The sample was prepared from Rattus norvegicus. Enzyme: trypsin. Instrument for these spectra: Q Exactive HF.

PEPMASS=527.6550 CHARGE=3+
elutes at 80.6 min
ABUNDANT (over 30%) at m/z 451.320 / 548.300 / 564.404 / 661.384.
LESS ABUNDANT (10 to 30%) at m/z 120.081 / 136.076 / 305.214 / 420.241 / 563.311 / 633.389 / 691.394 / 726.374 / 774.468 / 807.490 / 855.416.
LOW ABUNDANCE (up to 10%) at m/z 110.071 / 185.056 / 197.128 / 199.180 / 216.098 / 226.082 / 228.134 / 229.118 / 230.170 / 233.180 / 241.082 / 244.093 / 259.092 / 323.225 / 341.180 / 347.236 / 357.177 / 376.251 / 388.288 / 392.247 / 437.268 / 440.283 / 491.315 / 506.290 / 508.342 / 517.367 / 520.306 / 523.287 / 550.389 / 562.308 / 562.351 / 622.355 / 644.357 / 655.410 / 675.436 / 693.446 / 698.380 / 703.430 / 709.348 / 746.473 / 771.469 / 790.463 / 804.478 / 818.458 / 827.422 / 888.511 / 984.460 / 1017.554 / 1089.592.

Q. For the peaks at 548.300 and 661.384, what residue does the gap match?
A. Subtraction gives 113.084, which matches the residue mass of leucine or isoleucine (L/I) (113.084).

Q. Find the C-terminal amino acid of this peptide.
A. Lysine, i.e. K.

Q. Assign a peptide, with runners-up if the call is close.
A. [TMTpro]-DQLINELK[TMTpro]
Confidence: 99%

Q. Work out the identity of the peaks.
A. 216.098 -> internal NE-CO | 226.082 -> internal NE-H2O | 228.134 -> internal IN | 244.093 -> internal NE | 305.214 -> whole tag | 357.177 -> internal INE | 392.247 -> a1+ | 420.241 -> b1+ | 451.320 -> y1+ | 520.306 -> a2+ | 548.300 -> b2+ | 564.404 -> y2+ | 633.389 -> a3+ | 644.357 -> b3-NH3+ | 661.384 -> b3+ | 675.436 -> y3-H2O+ | 693.446 -> y3+ | 746.473 -> a4+ | 774.468 -> b4+ | 790.463 -> y4-NH3+ | 807.490 -> y4+ | 888.511 -> b5+ | 1017.554 -> b6+

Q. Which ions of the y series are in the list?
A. y1, y2, y3 and y4.

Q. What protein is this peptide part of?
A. Golgin A3 (Golga3, D3ZLD5), residues 859 to 866.

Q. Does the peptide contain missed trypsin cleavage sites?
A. None present.

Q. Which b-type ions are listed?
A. b1, b2, b3, b4, b5 and b6.